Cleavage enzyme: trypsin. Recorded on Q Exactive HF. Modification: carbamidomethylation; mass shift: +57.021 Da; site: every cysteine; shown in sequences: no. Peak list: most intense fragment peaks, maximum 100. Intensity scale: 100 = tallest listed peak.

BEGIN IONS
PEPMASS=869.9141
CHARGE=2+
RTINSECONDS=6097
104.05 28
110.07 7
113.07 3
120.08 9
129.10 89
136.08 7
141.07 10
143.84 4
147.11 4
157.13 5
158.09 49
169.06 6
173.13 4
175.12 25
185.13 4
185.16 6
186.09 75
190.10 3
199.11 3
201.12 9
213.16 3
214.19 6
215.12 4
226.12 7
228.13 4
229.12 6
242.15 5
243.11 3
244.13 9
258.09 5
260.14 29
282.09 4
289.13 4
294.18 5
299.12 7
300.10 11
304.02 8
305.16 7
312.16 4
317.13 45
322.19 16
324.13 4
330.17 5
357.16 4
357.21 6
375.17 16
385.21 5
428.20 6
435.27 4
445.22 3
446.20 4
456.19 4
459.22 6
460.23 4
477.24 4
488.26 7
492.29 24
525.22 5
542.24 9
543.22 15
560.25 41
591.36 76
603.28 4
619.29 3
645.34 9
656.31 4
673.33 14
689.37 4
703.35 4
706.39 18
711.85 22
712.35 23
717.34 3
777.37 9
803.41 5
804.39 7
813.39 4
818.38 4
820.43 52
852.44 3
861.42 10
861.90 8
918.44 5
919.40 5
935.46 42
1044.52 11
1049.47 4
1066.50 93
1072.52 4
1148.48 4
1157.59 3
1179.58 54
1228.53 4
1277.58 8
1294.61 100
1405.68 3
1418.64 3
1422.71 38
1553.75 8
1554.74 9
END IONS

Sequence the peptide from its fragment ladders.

A precursor at m/z 869.9141 with charge 2+ means a neutral mass of 1737.814 Da.

y fragments, read from the C-terminus, starting with one water and one proton (19.018):
y1 175.12: +156.10 = R
y2 322.19: +147.07 = F
y3 435.27: +113.08 = L/I
y4 492.29: +57.02 = G
y5 591.36: +99.07 = V
y6 706.39: +115.03 = D
y7 820.43: +114.04 = N
y8 935.46: +115.03 = D
y9 1066.50: +131.04 = M
y10 1179.58: +113.08 = L/I
y11 1294.61: +115.03 = D
y12 1422.71: +128.10 = K
y13 1553.75: +131.04 = M
Taking the last y ion from MH+ leaves 185.07 = possibly A + N, or G + Q (order not shown)

We read the b series from the N-terminus, starting from a proton (1.007):
b2 186.09: +185.08 = possibly A + N, or G + Q (order not shown)
b3 317.13: +131.04 = M
b5 560.25: +243.12 = possibly D + K, or G + W, or R + S (order not shown)
b6 673.33: +113.08 = L/I
b8 919.40: +246.07 = possibly D + M (order not shown)
b10 1148.48: +229.08 = possibly D + N (order not shown)

Result: <185.08>MKDLMDNDVGLFR, incomplete where a mass is shown. Mass does not tell L from I, so L stands for either.

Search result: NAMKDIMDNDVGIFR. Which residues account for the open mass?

NA weighs 185.080, for the gap of 185.08.
Whole peptide: calculated 1737.818 Da, measured 1737.814.

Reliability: secure
Peak identities:
| m/z | ion |
|---|---|
| 104.05 | immonium M |
| 120.08 | immonium F |
| 158.09 | a2 |
| 169.06 | b2-NH3 |
| 175.12 | y1 |
| 186.09 | b2 |
| 201.12 | int(DI-CO) |
| 229.12 | int(DI) |
| 244.13 | int(KD) |
| 260.14 | int(MK) |
| 289.13 | a3 |
| 299.12 | b3-H2O |
| 300.10 | b3-NH3 |
| 305.16 | y2-NH3 |
| 317.13 | b3 |
| 322.19 | y2 |
| 357.21 | int(KDI) |
| 375.17 | int(MKD) |
| 385.21 | int(DVGI) |
| 428.20 | b4-NH3 |
| 435.27 | y3 |
| 446.20 | int(AMKD) |
| 459.22 | y8-H2O++ |
| 488.26 | int(MKDI) |
| 492.29 | y4 |
| 542.24 | b5-H2O |
| 543.22 | b5-NH3 |
| 560.25 | b5 |
| 591.36 | y5 |
| 645.34 | a6 |
| 656.31 | b6-NH3 |
| 673.33 | b6 |
| 689.37 | y6-NH3 |
| 703.35 | y12-NH3++ |
| 706.39 | y6 |
| 711.85 | y12++ |
| 712.35 | y12++ isotope |
| 803.41 | y7-NH3 |
| 820.43 | y7 |
| 918.44 | y8-NH3 |
| 919.40 | b8 |
| 935.46 | y8 |
| 1049.47 | y9-NH3 |
| 1066.50 | y9 |
| 1148.48 | b10 |
| 1179.58 | y10 |
| 1277.58 | y11-NH3 |
| 1294.61 | y11 |
| 1405.68 | y12-NH3 |
| 1422.71 | y12 |
| 1553.75 | y13 |
| 1554.74 | y13 isotope |